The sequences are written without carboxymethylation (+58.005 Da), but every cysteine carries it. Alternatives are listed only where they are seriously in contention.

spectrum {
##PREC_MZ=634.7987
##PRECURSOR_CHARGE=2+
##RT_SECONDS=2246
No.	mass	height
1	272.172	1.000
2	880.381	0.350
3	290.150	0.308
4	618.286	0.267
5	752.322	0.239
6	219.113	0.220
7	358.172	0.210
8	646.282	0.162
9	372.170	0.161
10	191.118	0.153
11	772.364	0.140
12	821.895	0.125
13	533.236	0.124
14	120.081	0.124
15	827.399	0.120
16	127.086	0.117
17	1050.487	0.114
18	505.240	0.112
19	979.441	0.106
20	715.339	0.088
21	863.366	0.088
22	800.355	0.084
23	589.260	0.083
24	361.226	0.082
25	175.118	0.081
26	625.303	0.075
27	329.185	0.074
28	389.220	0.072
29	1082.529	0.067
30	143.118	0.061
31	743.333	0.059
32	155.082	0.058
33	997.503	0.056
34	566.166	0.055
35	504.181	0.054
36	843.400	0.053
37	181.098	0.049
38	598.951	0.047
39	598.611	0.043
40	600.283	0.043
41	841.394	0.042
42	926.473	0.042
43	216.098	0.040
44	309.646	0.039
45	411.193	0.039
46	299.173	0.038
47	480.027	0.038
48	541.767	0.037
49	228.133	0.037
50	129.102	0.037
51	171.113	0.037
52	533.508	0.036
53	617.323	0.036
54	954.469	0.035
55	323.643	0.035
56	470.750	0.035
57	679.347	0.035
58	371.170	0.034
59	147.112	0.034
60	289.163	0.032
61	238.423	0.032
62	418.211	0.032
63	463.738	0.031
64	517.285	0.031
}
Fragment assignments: 175.118 [y1 +R]; 272.172 [y2 +P]; 589.260 [y5 +SDD]; 752.322 [y6 +Y]; 880.381 [y7 +Q]; 979.441 [y8 +V]; 1050.487 [y9 +A]; 219.113 [b2 +FA]; 290.150 [b3 +A]; 389.220 [b4 +V]; 517.285 [b5 +Q]; 863.366 [y7-NH3]; 191.118 [a2]; 361.226 [a4]; 143.118 [int AV-CO]; 171.113 [int AV]; 228.133 [int VQ]; 299.173 [int AVQ]; 120.081 [imm. F]
Possible identities: {"FAAVQYSDDPR": 0.99}
Elemental formula: C56H81N15O19
Monoisotopic mass: 1267.5833 Da
Mass error: -0.4 ppm
Share of listed intensity explained: 50%
Backbone bonds with an ion: 7 of 10
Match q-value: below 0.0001
Protein: Collagen alpha-1(VII) chain (COL7A1, A0A8D1EJ20)
Location: 79-89
Order taken from the database: F1-A2, S7-D9

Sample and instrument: Species sampled: Sus scrofa. Experimental condition: material: vocal fold; treatment: native (not decellularized). The protein sample was treated with trypsin for digestion. The measurements were made on Orbitrap Fusion.